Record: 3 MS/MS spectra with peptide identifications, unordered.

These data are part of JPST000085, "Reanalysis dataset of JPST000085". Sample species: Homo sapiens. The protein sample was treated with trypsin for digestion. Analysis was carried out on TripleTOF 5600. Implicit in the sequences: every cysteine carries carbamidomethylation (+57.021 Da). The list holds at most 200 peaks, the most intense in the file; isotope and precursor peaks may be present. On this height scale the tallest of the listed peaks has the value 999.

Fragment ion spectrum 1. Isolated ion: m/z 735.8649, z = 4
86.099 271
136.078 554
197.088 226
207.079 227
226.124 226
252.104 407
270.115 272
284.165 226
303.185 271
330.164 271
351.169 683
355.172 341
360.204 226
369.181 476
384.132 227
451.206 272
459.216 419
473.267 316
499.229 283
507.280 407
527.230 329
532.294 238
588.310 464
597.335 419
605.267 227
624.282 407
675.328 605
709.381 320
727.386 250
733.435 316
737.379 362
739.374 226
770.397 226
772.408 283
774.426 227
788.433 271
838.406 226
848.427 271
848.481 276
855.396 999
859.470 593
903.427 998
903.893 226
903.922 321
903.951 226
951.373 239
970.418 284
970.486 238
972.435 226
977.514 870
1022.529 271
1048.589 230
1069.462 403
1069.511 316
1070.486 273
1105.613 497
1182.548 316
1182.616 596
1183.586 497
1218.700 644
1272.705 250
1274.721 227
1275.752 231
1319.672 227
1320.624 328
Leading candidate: SPVYLDLAYLPSGSSAHLVDEEFFQR
Reliability: highly likely
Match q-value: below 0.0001; Neutral mass: 2939.430 Da
Ions assigned: Imm-L/I = 86.099, Imm-Y = 136.078, b(3) = 284.165, y(5)-NH3(2+) = 355.172, internal-PVYLD = 588.310, b(6) = 675.328, y(12)(2+) = 739.374, b(7)-H2O = 770.397, b(7) = 788.433, y(6) = 855.396, b(8) = 859.470, y(16)(2+) = 903.427, y(16)(2+) iso1 = 903.922, y(7) = 970.418, b(9) = 1022.529, y(8) = 1069.511, y(21)-NH3(2+) = 1182.548, b(12) = 1319.672, y(23)-NH3(2+) = 1320.624

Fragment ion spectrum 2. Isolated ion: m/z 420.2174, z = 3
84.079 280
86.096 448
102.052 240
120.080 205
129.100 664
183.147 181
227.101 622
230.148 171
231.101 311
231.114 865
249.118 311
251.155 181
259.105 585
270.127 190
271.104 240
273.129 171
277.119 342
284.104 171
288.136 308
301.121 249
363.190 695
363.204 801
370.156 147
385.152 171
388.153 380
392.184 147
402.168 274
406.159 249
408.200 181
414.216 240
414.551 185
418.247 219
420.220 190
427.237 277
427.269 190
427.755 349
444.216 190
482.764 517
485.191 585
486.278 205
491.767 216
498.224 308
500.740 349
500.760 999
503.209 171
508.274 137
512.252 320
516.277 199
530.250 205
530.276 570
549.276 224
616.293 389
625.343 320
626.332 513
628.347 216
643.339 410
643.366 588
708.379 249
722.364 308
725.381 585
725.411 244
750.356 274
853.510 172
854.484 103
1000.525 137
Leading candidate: EFEPLPNWVK
Reliability: highly likely
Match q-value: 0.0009; Neutral mass: 1257.630 Da
Ions assigned: Imm-K-NH3 = 84.079, Imm-L/I = 86.096, Imm-F = 120.080, y(1)-H2O = 129.100, a(2) = 249.118, b(2)-H2O = 259.105, b(2) = 277.119, b(3)-H2O = 388.153, b(3) = 406.159, precursor-H2O(3+) = 414.216, precursor-H2O(3+) iso1 = 414.551, precursor(3+) = 420.220, y(8)-H2O(2+) = 482.764, b(4)-H2O = 485.191, y(8)(2+) = 491.767, b(4) = 503.209, b(5) = 616.293, y(5)-NH3 = 626.332, y(5) = 643.366

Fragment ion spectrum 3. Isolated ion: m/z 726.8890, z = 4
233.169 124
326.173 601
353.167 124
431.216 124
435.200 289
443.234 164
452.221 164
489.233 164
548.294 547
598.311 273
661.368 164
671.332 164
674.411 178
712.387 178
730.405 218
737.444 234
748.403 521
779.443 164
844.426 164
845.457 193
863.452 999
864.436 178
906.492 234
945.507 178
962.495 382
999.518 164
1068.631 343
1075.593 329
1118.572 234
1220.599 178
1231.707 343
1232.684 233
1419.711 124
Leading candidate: IPTAKPELFAYPLDWSIVDSILMER
Reliability: highly likely
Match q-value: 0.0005; Neutral mass: 2903.527 Da
Ions assigned: internal-PLD = 326.173, y(3) = 435.200, internal-YPLD = 489.233, y(4) = 548.294, y(5) = 661.368, y(6)-H2O = 730.405, y(6) = 748.403, b(15)-NH3(2+) = 863.452, y(8) = 962.495, y(9) = 1075.593